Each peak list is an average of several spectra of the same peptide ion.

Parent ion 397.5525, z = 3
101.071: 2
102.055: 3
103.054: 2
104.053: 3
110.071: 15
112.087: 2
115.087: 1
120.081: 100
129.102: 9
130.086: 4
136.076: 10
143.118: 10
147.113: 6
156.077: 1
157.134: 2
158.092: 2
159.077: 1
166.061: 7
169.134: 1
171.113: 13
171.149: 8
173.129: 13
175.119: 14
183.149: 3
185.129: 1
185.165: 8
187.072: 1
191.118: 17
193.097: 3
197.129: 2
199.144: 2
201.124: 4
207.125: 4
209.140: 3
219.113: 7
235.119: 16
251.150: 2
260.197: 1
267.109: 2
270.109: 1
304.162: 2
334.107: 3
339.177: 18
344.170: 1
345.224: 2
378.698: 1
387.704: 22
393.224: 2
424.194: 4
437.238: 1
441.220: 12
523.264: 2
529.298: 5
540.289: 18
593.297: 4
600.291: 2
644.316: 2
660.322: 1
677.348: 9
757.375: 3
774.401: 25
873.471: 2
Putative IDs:
1. FAVVPHVHER 0.99
Formula: C55H83N17O13
Calculated mass: 1189.6356 Da
Intensity explained: 76%
Backbone bonds with an ion: 8 of 9
Organism: Escherichia coli
Residues the ladder does not order: F1-A2
Peak labels:
102.055	Imm-E
110.071	Imm-H
112.087	Imm-R-NH3
120.081	Imm-F
143.118	AV-CO internal
158.092	y1-NH3
169.134	VP-CO internal
171.113	AV internal
171.149	VV-CO internal
175.119	y1
191.118	a2
197.129	VP internal
199.144	VV internal
207.125	PH-CO internal
219.113	b2
235.119	PH internal
267.109	HE internal
304.162	y2
339.177	y5^2
378.698	y6-H2O^2
387.704	y6^2
424.194	y3-NH3
437.238	y7^2
441.220	y3
523.264	y4-NH3
540.289	y4
600.291	PHVHE internal
660.322	y5-NH3
677.348	y5
757.375	y6-NH3
774.401	y6
873.471	y7

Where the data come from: In terms of species, the sample is from Escherichia coli. Fragmentation was done with HCD.